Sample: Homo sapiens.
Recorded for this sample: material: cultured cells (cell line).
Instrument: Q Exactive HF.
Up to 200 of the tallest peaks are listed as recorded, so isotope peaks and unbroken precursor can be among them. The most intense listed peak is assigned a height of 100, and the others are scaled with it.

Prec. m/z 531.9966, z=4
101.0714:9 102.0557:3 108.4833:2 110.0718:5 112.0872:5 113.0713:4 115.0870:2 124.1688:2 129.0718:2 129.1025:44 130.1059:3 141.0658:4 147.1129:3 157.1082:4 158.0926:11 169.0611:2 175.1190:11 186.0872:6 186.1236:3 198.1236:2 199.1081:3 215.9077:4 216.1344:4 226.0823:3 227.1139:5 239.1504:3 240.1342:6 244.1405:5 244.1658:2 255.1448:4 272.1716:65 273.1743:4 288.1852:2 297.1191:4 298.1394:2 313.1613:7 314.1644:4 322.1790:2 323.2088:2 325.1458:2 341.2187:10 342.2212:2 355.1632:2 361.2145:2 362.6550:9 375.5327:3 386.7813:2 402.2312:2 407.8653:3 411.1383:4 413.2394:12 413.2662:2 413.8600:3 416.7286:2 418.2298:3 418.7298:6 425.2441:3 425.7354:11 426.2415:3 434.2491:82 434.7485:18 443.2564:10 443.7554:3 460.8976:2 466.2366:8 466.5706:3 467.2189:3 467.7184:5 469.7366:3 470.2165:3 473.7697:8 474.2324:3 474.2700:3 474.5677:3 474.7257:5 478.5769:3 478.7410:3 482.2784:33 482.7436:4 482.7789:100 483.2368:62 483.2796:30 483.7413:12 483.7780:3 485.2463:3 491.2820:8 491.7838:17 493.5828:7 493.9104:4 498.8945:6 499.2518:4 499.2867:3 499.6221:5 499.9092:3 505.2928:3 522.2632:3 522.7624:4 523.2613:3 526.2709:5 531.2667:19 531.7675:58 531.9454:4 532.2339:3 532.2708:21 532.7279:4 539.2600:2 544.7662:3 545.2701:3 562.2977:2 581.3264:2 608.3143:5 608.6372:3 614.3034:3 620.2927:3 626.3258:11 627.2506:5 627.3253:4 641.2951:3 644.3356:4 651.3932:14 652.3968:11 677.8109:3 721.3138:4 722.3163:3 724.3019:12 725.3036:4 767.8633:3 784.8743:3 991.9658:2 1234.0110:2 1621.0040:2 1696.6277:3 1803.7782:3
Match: unidentified